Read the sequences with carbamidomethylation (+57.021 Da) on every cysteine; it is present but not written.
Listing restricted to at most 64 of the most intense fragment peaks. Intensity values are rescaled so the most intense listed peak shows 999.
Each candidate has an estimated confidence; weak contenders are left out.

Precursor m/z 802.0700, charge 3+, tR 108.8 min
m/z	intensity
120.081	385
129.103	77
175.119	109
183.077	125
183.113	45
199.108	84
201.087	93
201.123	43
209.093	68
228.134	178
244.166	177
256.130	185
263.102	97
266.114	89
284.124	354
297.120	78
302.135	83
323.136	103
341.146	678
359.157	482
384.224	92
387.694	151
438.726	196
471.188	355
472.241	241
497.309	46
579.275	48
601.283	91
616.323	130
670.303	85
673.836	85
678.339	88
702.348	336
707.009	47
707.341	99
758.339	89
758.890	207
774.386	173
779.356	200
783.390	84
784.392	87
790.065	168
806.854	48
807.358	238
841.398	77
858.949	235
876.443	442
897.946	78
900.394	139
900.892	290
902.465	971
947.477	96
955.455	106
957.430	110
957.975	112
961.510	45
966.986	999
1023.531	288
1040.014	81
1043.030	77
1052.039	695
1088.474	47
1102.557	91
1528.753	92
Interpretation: [Acetyl]-GTTGLESLSLGDRGAAPTVTSSER
Chance of being right: 99%
Modified residues: acetylation on the N-terminus | Chemical formula: C98H166N30O40 | Error: +0.2 ppm | Matched intensity: 65% | Source protein: Methyl-CpG-binding domain protein 4 (MBD4, O95243) | Location: 2-25 | Organism: Homo sapiens | Measured neutral mass: 2403.188 Da | Residues whose order the peaks leave open: G1-T2, L8-S9, R13-A15, P17-T18, T20-E23
Ion assignments:
y1: 175.119
y5: 579.275
y6: 678.339
y8: 876.443
y8(2+): 438.726
y9: 947.477
y12(2+): 616.323
y13(2+): 673.836
y14(2+): 702.348
y15(2+): 758.890
y17(2+): 858.949
y18(2+): 902.465
y19(2+): 966.986
y20(2+): 1023.531
y21(2+): 1052.039
y22(2+): 1102.557
b2: 201.087
b3: 302.135
b4: 359.157
b5: 472.241
b6: 601.283
b16: 1528.753
y19-H2O(2+): 957.975
y21-H2O(2+): 1043.030
b2-H2O: 183.077
b3-H2O: 284.124
b4-H2O: 341.146
b7-H2O: 670.303
b8-H2O: 783.390
int. SL-H2O: 183.113
int. PT: 199.108
int. SL: 201.123
Likely co-fragmented peptide: GAVVGIDLGTTNSCVAVMEGKQAK, charge 3, m/z 802.41; its peaks: b3 228.134, b5 384.224, b6 497.309, y9 961.510

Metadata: organism=Homo sapiens. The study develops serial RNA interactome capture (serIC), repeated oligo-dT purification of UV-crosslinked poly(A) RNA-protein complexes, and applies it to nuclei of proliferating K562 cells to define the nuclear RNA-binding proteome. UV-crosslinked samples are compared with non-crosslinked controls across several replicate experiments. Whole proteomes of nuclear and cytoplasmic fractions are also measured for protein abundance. Recorded for this sample: strain: K562; material: cytoplasmic fraction; extract: total protein; method: nanoLC-MS/MS Q Exactive Plus, data-dependent. Digest: trypsin. Fragmentation was carried out by HCD.